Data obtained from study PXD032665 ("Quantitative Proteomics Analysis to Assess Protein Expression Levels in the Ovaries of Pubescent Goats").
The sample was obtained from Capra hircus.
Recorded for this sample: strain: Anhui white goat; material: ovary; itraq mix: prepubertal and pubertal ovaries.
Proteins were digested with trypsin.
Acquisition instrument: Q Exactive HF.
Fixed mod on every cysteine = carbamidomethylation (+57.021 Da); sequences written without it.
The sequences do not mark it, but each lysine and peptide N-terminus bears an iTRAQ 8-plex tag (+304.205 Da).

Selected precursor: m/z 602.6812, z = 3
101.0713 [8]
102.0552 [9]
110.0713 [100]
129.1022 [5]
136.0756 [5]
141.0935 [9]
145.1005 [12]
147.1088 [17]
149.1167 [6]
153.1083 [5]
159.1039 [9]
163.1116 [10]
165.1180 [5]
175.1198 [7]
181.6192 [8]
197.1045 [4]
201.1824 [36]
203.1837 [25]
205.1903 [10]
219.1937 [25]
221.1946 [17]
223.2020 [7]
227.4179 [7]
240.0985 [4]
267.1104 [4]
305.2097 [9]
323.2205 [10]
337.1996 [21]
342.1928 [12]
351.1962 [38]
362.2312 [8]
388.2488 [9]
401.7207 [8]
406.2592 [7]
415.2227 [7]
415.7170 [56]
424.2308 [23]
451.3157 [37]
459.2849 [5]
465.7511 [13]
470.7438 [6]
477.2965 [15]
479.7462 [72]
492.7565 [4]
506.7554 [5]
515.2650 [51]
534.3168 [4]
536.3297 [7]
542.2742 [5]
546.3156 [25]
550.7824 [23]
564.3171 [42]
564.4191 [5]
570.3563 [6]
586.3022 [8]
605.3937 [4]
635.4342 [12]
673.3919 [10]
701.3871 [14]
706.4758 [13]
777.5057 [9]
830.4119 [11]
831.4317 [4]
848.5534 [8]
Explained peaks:
  451.3157 y1
  635.4342 y3
  706.4758 y4
  777.5057 y5
  848.5534 y6
  406.2592 b1
  477.2965 b2
  701.3871 b4
  351.1962 b4++
  415.7170 b5++
  479.7462 b6++
  515.2650 b7++
  550.7824 b8++
  586.3022 b9++
  459.2849 b2-H2O
  546.3156 b3-H2O
  342.1928 b4-H2O++
  470.7438 b6-H2O++
  506.7554 b7-NH3++
  542.2742 b8-NH3++
  536.3297 a3
  673.3919 a4
  101.0713 immonium Q
  102.0552 immonium E
  110.0713 immonium H
  305.2097 whole tag
Best candidate: TASHEQAAAALK
Confidence: 99%
Close rivals: nothing close
PTMs: only the fixed ones; Elemental formula: C64[13C]14H132N22[15N]2O24; Calculated monoisotopic mass: 1805.0257 Da; Precursor mass error: -2.2 ppm; Intensity explained: 57%; Bonds covered: 9 of 11; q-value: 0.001